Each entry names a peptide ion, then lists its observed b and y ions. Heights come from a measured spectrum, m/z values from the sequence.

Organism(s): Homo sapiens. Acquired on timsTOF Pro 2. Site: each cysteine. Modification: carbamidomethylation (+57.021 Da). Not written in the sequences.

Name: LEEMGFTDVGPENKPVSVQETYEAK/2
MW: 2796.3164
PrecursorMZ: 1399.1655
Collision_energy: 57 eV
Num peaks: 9
510.256 100 y4
560.238 59 b5
740.346 46 y6
808.355 39 b7
868.405 47 y7
923.382 79 b8
1022.450 87 b9
1054.505 62 y9
1079.471 17 b10

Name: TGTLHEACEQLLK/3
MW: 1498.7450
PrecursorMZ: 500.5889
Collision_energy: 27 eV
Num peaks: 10
260.124 63 b3
501.340 48 y4
620.821 89 y10^2
630.382 95 y5
639.310 46 b6
671.345 100 y11^2
699.856 86 y12^2
790.413 56 y6
861.450 52 y7
990.492 50 y8

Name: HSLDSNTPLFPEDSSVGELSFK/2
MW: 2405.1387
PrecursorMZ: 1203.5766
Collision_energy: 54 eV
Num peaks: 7
453.209 69 b4
494.297 98 y4
623.340 77 y5
680.361 45 y6
779.430 48 y7
852.385 100 b8
866.462 69 y8

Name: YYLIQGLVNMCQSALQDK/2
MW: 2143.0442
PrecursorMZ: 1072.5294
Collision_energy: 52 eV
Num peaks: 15
327.134 82 b2
390.198 56 y3
440.218 94 b3
503.282 100 y4
553.302 48 b4
574.320 73 y5
661.352 54 y6
681.361 65 b5
738.382 21 b6
851.466 28 b7
949.441 37 y8
950.535 56 b8
1080.481 42 y9
1194.524 82 y10
1406.677 38 y12

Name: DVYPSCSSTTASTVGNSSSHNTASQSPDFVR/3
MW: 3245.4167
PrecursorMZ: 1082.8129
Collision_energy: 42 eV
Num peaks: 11
421.256 90 y3
633.336 80 y5
809.313 54 b7
848.426 40 y7
896.345 76 b8
1006.495 87 y9
1098.441 80 b10
1176.047 50 y23^2
1221.586 80 y11
1386.610 100 y27^2
1435.136 54 y28^2

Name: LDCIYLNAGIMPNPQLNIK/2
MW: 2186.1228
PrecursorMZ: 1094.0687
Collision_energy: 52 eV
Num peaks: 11
389.149 50 b3
502.233 58 b4
665.296 58 b5
712.435 48 y6
778.380 100 b6
826.478 67 y7
923.531 74 y8
963.460 33 b8
1054.571 38 y9
1133.566 22 b10
1295.714 41 y12

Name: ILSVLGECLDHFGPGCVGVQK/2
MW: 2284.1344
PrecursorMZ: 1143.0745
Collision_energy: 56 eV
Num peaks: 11
275.171 100 y2
314.207 89 b3
374.240 74 y3
413.276 72 b4
431.261 96 y4
530.330 57 y5
690.360 55 y6
747.382 38 y7
901.456 78 y9
1048.524 53 y10
1100.566 43 b10

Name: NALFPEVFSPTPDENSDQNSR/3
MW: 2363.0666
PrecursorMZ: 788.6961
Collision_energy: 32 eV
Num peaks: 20
299.171 44 b3
446.240 42 b4
504.252 40 y4
581.242 76 y10^2
619.279 49 y5
680.292 100 y12^2
706.311 30 y6
723.808 53 y13^2
771.404 22 b7
797.342 23 y14^2
820.354 51 y7
918.472 84 b8
959.924 55 y17^2
1033.458 50 y18^2
1064.424 16 y9
1090.000 94 y19^2
1161.477 56 y10
1203.604 46 b11
1262.524 17 y11
1359.577 44 y12

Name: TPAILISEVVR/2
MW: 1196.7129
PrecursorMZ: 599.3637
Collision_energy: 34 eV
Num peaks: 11
270.145 54 b3
274.187 31 y2
373.256 27 y3
383.229 48 b4
496.313 35 b5
502.298 27 y4
589.330 95 y5
702.414 23 y6
815.499 100 y7
928.583 23 y8
999.620 16 y9